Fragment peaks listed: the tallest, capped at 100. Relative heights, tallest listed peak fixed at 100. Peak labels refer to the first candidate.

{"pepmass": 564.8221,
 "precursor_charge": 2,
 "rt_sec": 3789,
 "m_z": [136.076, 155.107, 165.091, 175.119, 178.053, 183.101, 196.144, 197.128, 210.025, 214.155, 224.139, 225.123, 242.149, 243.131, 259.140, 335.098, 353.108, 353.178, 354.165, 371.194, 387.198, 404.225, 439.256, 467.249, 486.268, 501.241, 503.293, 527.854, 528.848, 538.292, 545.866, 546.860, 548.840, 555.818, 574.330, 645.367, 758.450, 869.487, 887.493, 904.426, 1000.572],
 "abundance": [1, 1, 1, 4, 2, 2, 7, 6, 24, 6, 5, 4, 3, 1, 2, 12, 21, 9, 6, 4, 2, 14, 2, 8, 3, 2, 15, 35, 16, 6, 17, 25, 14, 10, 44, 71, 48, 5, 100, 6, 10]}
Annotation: [(887.49, "y9"), (645.37, "y7"), (758.45, "y8"), (574.33, "y6"), (503.29, "y5"), (404.23, "y4"), (1000.57, "y10"), (555.82, "p-H2O 2+"), (353.18, "b3-H2O"), (467.25, "b4-NH3"), (354.17, "b3-NH3"), (214.16, "a2"), (869.49, "y9-H2O"), (224.14, "b2-H2O"), (175.12, "y1"), (371.19, "b3"), (225.12, "b2-NH3"), (242.15, "b2"), (486.27, "y5-NH3"), (387.20, "y4-NH3"), (259.14, "y2-NH3"), (243.13, "int(LE)")]
First choice: QLELAAVGATR, probability 0.99
Molecular formula: C48H85N15O16 | Share of listed intensity explained: 65% | Bonds covered: 8 of 10 | Source protein: BAP29/BAP31 transmembrane domain-containing protein (CHLRE_01g018600v5, A0A2K3E5Z9) | Protein positions: 135-145 | Organism: Chlamydomonas reinhardtii

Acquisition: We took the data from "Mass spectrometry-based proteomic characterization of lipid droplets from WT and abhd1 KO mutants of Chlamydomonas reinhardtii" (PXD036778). The sample under study is from Chlamydomonas reinhardtii. Experimental condition: material: isolated lipid droplets; treatment: nitrogen starvation; genotype: abhd1-1 knockout. The digesting enzyme was trypsin. The spectra were recorded on Q Exactive HF.